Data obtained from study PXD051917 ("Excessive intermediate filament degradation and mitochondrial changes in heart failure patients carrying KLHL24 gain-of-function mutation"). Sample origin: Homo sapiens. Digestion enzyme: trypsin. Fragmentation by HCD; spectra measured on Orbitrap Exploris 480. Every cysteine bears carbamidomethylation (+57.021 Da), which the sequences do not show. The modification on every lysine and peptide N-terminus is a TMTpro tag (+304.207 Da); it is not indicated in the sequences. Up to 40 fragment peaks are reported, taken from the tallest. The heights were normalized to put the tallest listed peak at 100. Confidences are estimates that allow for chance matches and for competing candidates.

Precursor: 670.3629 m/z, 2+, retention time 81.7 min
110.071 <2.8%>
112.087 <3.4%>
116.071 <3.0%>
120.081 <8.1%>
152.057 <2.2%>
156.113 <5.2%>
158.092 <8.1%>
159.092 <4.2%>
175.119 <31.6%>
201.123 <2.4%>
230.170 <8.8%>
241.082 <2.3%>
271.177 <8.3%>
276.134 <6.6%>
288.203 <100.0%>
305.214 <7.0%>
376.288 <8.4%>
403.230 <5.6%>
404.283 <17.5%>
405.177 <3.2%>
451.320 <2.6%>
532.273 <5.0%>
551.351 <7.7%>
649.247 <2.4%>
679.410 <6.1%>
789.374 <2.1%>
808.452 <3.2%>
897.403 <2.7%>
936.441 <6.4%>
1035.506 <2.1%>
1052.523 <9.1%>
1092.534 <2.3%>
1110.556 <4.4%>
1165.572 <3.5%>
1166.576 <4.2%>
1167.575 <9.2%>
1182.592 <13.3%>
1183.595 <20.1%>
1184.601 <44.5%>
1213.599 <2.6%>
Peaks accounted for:
mz,ion
175.12,y1
288.20,y2
403.23,y3
532.27,y4
789.37,y6
936.44,y7
404.28,b1
551.35,b2
679.41,b3
808.45,b4
1052.52,b6
158.09,y1-NH3
271.18,y2-NH3
376.29,a1
276.13,int. FQ
405.18,int. FQE
112.09,Imm-R-NH3
120.08,Imm-F
305.21,tag ion
Candidates:
#1 VFQEEDLR (confidence 0.99)
Modified residues: only the fixed ones
Theoretical neutral mass: 1338.7104 Da
Error: +0.6 ppm
Matched intensity: 63%
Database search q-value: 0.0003
Protein match: Exportin-4 (XPO4, Q9C0E2)
Residues: 189-196
Organism: Homo sapiens
Order taken from the database: none